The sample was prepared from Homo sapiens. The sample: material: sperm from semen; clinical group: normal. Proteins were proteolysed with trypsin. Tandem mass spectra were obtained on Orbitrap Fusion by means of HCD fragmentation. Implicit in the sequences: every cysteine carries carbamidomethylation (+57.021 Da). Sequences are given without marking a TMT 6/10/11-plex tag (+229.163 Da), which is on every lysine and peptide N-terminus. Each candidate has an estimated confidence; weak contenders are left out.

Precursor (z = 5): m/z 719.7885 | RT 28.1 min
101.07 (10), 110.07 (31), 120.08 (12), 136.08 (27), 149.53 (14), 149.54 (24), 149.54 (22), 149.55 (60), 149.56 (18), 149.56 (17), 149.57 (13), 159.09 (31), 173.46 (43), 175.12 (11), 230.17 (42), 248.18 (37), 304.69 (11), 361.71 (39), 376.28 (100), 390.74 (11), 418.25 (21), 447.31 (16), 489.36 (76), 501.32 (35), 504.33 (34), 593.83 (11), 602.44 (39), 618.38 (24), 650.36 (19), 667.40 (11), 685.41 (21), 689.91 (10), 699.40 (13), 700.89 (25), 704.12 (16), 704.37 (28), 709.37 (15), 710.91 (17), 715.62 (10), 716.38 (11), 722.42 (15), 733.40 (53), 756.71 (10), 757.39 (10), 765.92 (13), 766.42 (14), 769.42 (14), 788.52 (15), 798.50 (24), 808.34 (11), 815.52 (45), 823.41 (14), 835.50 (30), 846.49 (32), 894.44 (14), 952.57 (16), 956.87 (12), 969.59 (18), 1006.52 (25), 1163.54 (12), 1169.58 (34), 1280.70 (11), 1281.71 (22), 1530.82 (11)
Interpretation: QLHNIPENNQIPQHCDVAQVQNWLLK, probability 0.90
Modifications: only the fixed ones; Chemical formula: C153[13C]8H254N44[15N]2O45S; Precursor error: +3.6 ppm; Explained intensity: 38%; Bonds covered: 11 of 25; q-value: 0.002; Source protein: Fibrous sheath-interacting protein 2 (FSIP2, Q5CZC0); Location: 165-190; Residues whose order the peaks leave open: Q1-H3, P6-N9, P12-A18, Q19-N22
Matched peaks: 101.07 (Q immonium); 110.07 (H immonium); 159.09 (W immonium); 230.17 (whole tag); 304.69 (b3^2); 361.71 (b4^2); 376.28 (y1); 418.25 (b5^2); 489.36 (y2); 602.44 (y3); 709.37 (b10^2); 716.38 (precursor-NH3^5); 722.42 (b4); 765.92 (b11^2); 766.42 (b11^2 iso1); 769.42 (y17^3); 788.52 (y4); 835.50 (b5); 1169.58 (b18^2); 1530.82 (b11)